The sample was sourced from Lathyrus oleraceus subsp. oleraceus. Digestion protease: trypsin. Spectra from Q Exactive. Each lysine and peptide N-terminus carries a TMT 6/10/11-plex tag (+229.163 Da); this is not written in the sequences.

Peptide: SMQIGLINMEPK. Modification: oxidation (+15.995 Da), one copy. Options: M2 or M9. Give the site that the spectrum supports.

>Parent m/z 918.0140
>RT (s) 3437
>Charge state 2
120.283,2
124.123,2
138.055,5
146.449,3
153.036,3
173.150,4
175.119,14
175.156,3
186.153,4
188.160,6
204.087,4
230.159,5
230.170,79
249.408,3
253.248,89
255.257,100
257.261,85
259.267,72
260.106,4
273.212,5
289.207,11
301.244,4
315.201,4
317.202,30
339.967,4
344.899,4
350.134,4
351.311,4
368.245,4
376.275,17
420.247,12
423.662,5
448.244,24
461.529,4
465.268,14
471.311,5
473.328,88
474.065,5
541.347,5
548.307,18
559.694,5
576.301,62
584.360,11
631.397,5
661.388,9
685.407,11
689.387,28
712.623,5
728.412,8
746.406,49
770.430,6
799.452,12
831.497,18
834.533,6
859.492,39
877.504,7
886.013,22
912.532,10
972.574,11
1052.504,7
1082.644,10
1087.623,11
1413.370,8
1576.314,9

M9 carries the modification: SMQIGLINM(ox)EPK. The evidence from b3 at 576.301, b5 at 746.406 and b6 at 859.492 fits M9 and not M2.

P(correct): 99%
Peak identities:
376.275	y1
473.328	y2
317.202	b1
448.244	b2
576.301	b3
689.387	b4
746.406	b5
859.492	b6
972.574	b7
584.360	y3-H2O
685.407	y4-CH4SO
799.452	y5-CH4SO
912.532	y6-CH4SO
1082.644	y8-CH4SO
289.207	a1
420.247	a2
548.307	a3
661.388	a4
831.497	a6
886.013	p-CH4SO^2+
230.170	whole tag